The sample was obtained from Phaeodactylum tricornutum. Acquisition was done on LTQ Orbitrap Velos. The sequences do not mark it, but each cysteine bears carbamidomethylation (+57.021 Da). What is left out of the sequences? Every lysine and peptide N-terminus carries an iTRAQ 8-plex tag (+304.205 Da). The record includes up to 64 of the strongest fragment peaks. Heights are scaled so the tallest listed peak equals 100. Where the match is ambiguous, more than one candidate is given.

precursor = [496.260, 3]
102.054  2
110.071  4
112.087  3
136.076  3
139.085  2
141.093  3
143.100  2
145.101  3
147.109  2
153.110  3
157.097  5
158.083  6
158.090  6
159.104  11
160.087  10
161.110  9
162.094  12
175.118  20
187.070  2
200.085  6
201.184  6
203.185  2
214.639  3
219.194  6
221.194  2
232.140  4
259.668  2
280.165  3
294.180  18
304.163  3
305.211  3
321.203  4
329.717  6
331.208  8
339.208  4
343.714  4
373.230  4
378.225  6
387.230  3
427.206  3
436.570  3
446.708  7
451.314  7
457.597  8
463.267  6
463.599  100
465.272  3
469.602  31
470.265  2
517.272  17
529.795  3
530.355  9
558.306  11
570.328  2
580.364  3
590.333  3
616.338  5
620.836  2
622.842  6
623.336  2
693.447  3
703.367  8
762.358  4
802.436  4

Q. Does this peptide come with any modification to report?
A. Yes. Modification list: phosphorylation on S3.

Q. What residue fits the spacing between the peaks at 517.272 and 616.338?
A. The gap is 99.066, which matches valine (V), residue mass 99.068.

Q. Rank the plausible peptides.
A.
* RGS[+79.9663]VSVGEGVR [99%]

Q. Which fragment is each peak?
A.
mz,ion
175.118,y1
331.208,y3
517.272,y5
616.338,y6
703.367,y7
802.436,y8
259.668,b2(2+)
158.090,y1-NH3
294.180,b3-H3PO4(2+)
343.714,b4-H3PO4(2+)
387.230,b5-H3PO4(2+)
465.272,b7-H3PO4(2+)
529.795,b8-H3PO4(2+)
558.306,b9-H3PO4(2+)
463.599,prec-H3PO4(3+)
157.097,internal VG
187.070,internal GE
102.054,imm. E
112.087,imm. R-NH3
305.211,tag ion